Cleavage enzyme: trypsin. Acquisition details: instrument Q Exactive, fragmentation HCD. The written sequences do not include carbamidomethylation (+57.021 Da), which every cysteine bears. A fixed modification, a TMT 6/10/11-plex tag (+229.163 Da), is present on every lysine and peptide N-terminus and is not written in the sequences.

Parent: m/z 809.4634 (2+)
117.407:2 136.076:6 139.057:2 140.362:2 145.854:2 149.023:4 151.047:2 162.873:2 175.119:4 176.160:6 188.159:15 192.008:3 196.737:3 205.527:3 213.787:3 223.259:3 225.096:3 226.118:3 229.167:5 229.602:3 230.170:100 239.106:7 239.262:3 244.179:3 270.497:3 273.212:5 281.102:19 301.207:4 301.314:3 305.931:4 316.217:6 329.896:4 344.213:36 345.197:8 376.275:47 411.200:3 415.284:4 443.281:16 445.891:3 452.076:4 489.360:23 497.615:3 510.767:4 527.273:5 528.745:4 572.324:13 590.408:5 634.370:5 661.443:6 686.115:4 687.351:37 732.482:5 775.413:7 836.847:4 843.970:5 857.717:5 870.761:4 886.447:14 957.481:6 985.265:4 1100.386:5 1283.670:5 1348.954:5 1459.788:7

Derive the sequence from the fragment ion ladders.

Precursor neutral mass is 1616.912 Da (m/z 809.4634, charge state 2+).

The y ions, taken from the C-terminus, build up from water plus a proton (19.018):
y1 376.275: +357.257 = K(+229.16)
y2 489.360: +113.085 = L/I
y3 590.408: +101.048 = T
y4 661.443: +71.035 = A
y5 732.482: +71.039 = A
Mass difference, last y ion to MH+: 885.44 = a gap, left open

The b series goes from the N-terminus, and its starting value is a proton (1.007):
b1 344.213: +343.206 = N with the terminal +229.16
b2 443.281: +99.068 = V
b3 572.324: +129.043 = E
b4 687.351: +115.027 = D
b6 886.447: +199.096 = possibly A + Q
b7 957.481: +71.034 = A

Reading, N- to C-terminus: NVED<199.096>AATLK (unresolved stretches are given as masses). Read L as L or I.

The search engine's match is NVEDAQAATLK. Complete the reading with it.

- AQ: calculated 199.096, observed 199.096
Total: 1616.914 Da calculated, 1616.912 Da from the precursor.

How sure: 0.99
Interpreted peaks: 376.275 = y(1), 489.360 = y(2), 590.408 = y(3), 661.443 = y(4), 732.482 = y(5), 344.213 = b(1), 443.281 = b(2), 572.324 = b(3), 687.351 = b(4), 886.447 = b(6), 957.481 = b(7), 316.217 = a(1), 415.284 = a(2), 230.170 = whole tag